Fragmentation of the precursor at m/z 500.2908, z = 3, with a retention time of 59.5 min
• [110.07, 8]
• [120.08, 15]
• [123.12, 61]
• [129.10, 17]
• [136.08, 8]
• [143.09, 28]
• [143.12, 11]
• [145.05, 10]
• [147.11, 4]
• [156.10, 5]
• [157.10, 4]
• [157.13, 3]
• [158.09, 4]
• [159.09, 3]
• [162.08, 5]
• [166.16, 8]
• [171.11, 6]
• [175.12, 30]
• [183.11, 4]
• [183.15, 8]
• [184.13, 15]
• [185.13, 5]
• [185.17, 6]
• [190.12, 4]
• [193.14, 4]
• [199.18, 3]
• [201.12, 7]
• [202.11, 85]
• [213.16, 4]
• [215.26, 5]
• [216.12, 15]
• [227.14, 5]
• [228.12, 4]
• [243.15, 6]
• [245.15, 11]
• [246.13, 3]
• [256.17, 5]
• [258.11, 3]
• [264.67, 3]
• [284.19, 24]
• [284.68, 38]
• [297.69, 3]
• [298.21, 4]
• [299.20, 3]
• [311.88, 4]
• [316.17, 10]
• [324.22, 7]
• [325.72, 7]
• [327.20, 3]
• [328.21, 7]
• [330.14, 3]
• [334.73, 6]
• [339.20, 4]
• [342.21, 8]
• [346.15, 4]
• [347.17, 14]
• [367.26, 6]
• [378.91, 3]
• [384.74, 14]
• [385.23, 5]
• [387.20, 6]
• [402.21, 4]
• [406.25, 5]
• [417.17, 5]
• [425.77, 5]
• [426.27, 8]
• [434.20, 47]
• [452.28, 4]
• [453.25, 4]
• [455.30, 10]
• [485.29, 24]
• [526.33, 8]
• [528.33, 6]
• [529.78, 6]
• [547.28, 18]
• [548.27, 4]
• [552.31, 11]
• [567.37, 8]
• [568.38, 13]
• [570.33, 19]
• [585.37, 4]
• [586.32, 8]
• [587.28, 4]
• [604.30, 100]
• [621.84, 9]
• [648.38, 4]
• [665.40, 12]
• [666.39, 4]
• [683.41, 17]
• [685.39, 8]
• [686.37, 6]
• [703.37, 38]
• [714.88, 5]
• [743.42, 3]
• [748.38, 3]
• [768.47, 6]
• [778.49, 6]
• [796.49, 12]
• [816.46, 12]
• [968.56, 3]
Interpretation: EVKNVLLVGLSGDR [99%]
Theoretical neutral mass: 1497.8515 Da | Precursor error: -0.6 ppm | Explained intensity: 35% | Bond coverage: 8 of 13 | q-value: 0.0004 | Protein's organism: Ectocarpus siliculosus | Neutral mass: 1497.851 Da | Stretches of unproven order: E1-V5, G12-D13
Fragment annotation: 158.09 is y1-NH3, 175.12 is y1, 201.12 is a2, 327.20 is internal-NVL, 330.14 is y3-NH3, 339.20 is b3-H2O, 342.21 is internal-VKN, 347.17 is y3, 417.17 is y4-NH3, 434.20 is y4, 453.25 is b4-H2O, 455.30 is internal-KNVL, 547.28 is y5, 552.31 is b5-H2O, 570.33 is b5, 587.28 is y6-NH3, 604.30 is y6, 665.40 is b6-H2O, 683.41 is b6, 703.37 is y7, 778.49 is b7-H2O, 796.49 is b7, 816.46 is y8

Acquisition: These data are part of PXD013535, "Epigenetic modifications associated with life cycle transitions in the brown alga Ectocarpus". Species of origin: Ectocarpus siliculosus. Sample conditions: strain: Ec32; material: histones from isolated nuclei; extract: acid-extracted histones, SDS-PAGE gel band, protease digest. The peptides come from proteins digested with trypsin. Mass spectrometer: Q Exactive HF-X. Fragmentation method: HCD.